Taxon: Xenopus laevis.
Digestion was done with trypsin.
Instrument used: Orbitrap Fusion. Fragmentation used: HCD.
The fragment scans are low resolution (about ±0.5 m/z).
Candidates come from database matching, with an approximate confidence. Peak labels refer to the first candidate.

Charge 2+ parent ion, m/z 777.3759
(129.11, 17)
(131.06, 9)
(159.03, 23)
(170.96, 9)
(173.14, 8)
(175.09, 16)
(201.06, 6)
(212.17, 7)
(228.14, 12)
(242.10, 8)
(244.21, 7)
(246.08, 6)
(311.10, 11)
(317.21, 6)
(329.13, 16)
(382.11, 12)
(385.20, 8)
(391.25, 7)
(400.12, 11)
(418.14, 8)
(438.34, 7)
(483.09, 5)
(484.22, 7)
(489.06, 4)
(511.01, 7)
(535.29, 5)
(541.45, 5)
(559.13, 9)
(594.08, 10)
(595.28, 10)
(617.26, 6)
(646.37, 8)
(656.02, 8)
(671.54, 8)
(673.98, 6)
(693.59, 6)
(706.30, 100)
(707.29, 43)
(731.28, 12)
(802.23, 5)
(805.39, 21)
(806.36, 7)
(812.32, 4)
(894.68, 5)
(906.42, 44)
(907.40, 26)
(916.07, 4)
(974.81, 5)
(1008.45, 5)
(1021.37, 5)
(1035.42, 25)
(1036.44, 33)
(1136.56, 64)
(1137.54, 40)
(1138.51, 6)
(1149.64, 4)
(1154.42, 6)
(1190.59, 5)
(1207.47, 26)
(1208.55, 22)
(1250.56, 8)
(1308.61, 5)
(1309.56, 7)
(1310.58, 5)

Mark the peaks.
y1 = 175.09; y3 = 391.25; y6 = 706.30; y7 = 805.39; y8 = 906.42; y9 = 1035.42; y10 = 1136.56; y11 = 1207.47; y12 = 1308.61; b2 = 159.03; b3 = 246.08; b5 = 418.14; b13 = 1250.56; y11-NH3 = 1190.59; b3-H2O = 228.14; b4-H2O = 329.13; b5-H2O = 400.12; b8-H2O = 731.28; a2 = 131.06; y6 iso1 = 707.29; y7 iso1 = 806.36; y8 iso1 = 907.40; y10 iso1 = 1137.54; y11 iso1 = 1208.55

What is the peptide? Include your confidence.
1. SASTATETVPAFSER - confident, 99%

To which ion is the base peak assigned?
m/z 706.30 corresponds to y6, i.e. the last 6 residues (PAFSER), charge 1+.

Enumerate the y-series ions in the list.
y1, y3, y6, y7, y8, y9, y10, y11 and y12.

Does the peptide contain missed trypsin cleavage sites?
No missed cleavages.

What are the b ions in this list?
b2, b3, b5 and b13.